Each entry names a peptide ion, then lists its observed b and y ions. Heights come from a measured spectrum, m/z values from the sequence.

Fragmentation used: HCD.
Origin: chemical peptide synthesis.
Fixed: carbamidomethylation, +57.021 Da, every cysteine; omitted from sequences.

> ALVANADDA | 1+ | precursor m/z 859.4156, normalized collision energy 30
	185.128[77.0] = b2
	205.082[9.0] = y2
	284.197[100.0] = b3
	320.109[9.0] = y3
	355.234[35.0] = b4
	391.146[15.0] = y4
	469.277[18.0] = b5
	505.189[16.0] = y5
	540.314[27.0] = b6
	576.226[16.0] = y6

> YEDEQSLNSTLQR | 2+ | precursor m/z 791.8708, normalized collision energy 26
	175.119[19.0] = y1
	293.113[49.0] = b2
	303.178[21.0] = y2
	408.140[37.0] = b3
	416.262[18.0] = y3
	517.309[22.0] = y4
	523.783[4.0] = y9^2
	537.183[23.0] = b4
	588.304[1.0] = y10^2
	604.341[41.0] = y5
	645.818[4.0] = y11^2
	665.241[18.0] = b5
	710.339[3.0] = y12^2
	718.384[82.0] = y6
	752.273[8.0] = b6
	831.468[43.0] = y7
	865.357[6.0] = b7
	918.500[100.0] = y8
	979.400[3.0] = b8
	1046.559[43.0] = y9
	1066.432[2.0] = b9
	1175.601[16.0] = y10
	1290.628[44.0] = y11
	1408.623[2.0] = b12
	1419.671[3.0] = y12

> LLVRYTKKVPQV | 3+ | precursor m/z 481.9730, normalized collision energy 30
	118.086[30.0] = y1
	227.175[31.0] = b2
	246.145[8.0] = y2
	343.198[40.0] = y3
	400.255[7.0] = y7^2
	501.827[10.0] = b8^2
	559.838[18.0] = y9^2
	599.887[13.0] = b10^2
	609.372[100.0] = y10^2
	663.916[45.0] = b11^2
	665.914[85.0] = y11^2
	1101.714[9.0] = b9

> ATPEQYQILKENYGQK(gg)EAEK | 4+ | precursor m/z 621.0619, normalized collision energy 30
	147.113[23.0] = y1
	173.092[57.0] = b2
	276.155[9.0] = y2
	347.193[18.0] = y3
	359.690[5.0] = y5^2
	423.719[6.0] = y6^2
	452.230[8.0] = y7^2
	476.235[22.0] = y4
	517.599[1.0] = y12^3
	533.762[5.0] = y8^2
	555.293[2.0] = y13^3
	590.783[4.0] = y9^2
	597.979[2.0] = y14^3
	655.305[5.0] = y10^2
	669.337[2.0] = b16^3
	695.020[4.0] = y16^3
	718.373[34.0] = y5
	719.352[37.0] = y11^2
	738.034[4.0] = y17^3
	770.385[100.0] = y18^3
	775.894[34.0] = y12^2
	818.404[3.0] = b14^2
	832.436[29.0] = y13^2
	846.432[14.0] = y6
	896.465[15.0] = y14^2
	903.453[29.0] = y7
	977.997[25.0] = y15^2
	1042.026[23.0] = y16^2
	1066.516[9.0] = y8
	1106.548[12.0] = y17^2
	1180.559[5.0] = y9
	1309.602[6.0] = y10

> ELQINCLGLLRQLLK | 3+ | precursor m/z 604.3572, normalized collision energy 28
	147.113[3.0] = y1
	243.134[5.0] = b2
	260.197[2.0] = y2
	371.193[5.0] = b3
	470.819[8.0] = y8^2
	527.361[6.0] = y9^2
	607.376[18.0] = y10^2
	664.398[100.0] = y11^2
	720.940[78.0] = y12^2
	784.969[43.0] = y13^2
	841.511[1.0] = y14^2
	940.630[2.0] = y8

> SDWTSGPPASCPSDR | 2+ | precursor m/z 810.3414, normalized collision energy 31
	175.119[22.0] = y1
	290.146[2.0] = y2
	377.178[2.0] = y3
	389.146[5.0] = b3
	445.195[10.0] = y8^2
	474.231[34.0] = y4
	490.193[7.0] = b4
	493.722[75.0] = y9^2
	522.232[8.0] = y10^2
	577.225[11.0] = b5
	634.261[19.0] = y5
	721.293[24.0] = y6
	731.299[2.0] = b7
	792.331[12.0] = y7
	889.383[45.0] = y8
	986.421[89.0] = b10
	1043.458[100.0] = y10
	1130.490[80.0] = y11